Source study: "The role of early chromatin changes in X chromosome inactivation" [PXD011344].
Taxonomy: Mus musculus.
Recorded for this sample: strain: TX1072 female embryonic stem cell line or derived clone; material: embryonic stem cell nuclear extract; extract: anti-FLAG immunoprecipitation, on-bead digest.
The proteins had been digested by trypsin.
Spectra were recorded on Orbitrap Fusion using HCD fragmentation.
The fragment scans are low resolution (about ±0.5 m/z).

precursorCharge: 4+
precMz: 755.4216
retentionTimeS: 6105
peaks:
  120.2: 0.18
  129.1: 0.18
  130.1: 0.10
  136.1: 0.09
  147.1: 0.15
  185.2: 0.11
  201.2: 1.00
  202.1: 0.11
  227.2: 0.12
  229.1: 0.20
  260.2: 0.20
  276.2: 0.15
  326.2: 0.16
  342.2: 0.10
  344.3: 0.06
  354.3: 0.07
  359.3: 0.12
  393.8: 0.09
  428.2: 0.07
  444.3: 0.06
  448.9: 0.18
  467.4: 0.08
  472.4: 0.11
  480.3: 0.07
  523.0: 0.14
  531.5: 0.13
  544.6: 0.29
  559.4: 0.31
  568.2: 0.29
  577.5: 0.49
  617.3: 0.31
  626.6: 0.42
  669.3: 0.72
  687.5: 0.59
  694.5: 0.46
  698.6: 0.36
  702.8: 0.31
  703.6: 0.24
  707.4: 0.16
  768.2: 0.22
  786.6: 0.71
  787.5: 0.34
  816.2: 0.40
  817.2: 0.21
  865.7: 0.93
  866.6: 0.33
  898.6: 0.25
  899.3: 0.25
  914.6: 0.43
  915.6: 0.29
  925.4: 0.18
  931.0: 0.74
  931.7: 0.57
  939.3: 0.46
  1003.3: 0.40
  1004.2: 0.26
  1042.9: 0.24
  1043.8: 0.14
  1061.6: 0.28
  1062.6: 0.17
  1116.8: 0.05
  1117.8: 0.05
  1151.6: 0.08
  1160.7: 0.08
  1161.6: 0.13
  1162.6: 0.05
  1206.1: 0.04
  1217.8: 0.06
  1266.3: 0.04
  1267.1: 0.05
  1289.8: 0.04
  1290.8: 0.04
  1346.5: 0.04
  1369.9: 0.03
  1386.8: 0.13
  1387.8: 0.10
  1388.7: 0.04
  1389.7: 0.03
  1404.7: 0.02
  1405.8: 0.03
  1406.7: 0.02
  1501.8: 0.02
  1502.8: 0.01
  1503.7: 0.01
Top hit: DIPPWVKVPEDLKDPEVFQVQSLVLK
P(correct): 99%
Alternative assignments: none close
Elemental formula: C142H224N32O40
Theoretical neutral mass: 3017.6478 Da
Precursor error: +3.2 ppm
Explained intensity: 52%
Cleavages seen: 18 of 25
Species: Mus musculus
Precursor neutral mass: 3017.657 Da
Order not shown by the fragments: D1-I2, P4-W5, V6-V8, P9-E10, D11-K13
Labelled peaks: {"120.2": "F immonium", "129.1": "y1-H2O", "147.1": "y1", "201.2": "a2", "229.1": "b2", "260.2": "y2", "326.2": "b3", "344.3": "y6^2", "359.3": "y3", "393.8": "y7^2", "472.4": "y4", "531.5": "y9^2", "559.4": "y5", "577.5": "b15^3", "687.5": "y6", "702.8": "b18^3", "786.6": "y7", "787.5": "y7 M+1", "865.7": "b15^2", "898.6": "y23^3", "914.6": "y8", "915.6": "y8 M+1", "931.0": "y24^3", "1042.9": "y18^2", "1061.6": "y9", "1062.6": "y9 M+1", "1160.7": "y10", "1161.6": "b10", "1162.6": "b10 M+1", "1206.1": "y21^2", "1289.8": "y11", "1369.9": "y12-NH3", "1386.8": "y12", "1387.8": "y12 M+1", "1501.8": "y13", "1502.8": "y13 M+1"}